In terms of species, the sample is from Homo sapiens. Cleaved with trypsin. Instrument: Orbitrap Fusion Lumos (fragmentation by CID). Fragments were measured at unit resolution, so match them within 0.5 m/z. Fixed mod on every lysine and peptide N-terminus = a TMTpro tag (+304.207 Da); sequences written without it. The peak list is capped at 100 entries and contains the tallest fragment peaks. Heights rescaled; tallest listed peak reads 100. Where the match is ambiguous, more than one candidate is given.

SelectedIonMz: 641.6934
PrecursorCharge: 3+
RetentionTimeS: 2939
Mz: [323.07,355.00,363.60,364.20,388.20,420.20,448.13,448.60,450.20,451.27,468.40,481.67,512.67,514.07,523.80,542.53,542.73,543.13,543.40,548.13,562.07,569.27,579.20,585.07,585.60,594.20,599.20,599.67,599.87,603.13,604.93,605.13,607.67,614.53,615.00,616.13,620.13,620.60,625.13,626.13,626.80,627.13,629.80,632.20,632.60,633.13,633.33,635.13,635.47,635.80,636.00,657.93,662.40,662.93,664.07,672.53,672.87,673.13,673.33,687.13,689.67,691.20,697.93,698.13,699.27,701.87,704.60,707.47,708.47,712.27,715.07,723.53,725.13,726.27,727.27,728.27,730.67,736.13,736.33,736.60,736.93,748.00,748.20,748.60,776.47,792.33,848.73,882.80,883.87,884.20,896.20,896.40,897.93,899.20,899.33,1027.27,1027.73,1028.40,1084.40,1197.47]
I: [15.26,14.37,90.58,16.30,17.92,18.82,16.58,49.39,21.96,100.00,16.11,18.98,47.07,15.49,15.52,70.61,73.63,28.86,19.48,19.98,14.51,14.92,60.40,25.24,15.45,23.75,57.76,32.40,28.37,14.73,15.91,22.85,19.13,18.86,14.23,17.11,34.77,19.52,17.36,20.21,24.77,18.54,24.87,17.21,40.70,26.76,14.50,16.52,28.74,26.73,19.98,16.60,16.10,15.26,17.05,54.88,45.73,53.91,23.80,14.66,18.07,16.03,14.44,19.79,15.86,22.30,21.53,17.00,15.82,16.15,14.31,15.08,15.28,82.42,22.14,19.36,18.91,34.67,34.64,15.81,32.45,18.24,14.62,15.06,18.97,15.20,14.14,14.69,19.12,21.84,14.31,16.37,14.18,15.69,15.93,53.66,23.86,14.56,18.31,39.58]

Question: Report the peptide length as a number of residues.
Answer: 11 residues.

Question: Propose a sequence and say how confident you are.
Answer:
1. VGFQYQGIM[Oxidation]QK - 0.99

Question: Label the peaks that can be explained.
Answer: {"363.60": "y3^2", "448.60": "y5^2", "450.20": "b5^2", "451.27": "y1", "512.67": "y6^2", "542.73": "b7^2", "579.20": "y2", "594.20": "y7^2", "599.20": "b8^2", "635.80": "parent-H2O^3", "672.53": "b9^2", "726.27": "y3", "727.27": "y3 isotope", "736.13": "b4", "896.40": "y5", "899.33": "b5", "1027.27": "b6", "1084.40": "b7", "1197.47": "b8"}

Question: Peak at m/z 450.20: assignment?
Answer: m/z 450.20 is labelled b5^2, which refers to the first 5 residues (VGFQY), charge 2+.

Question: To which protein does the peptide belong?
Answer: YLP motif-containing protein 1 (YLPM1, P49750), residues 398 to 408.

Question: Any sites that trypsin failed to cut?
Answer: Missed sites: 0.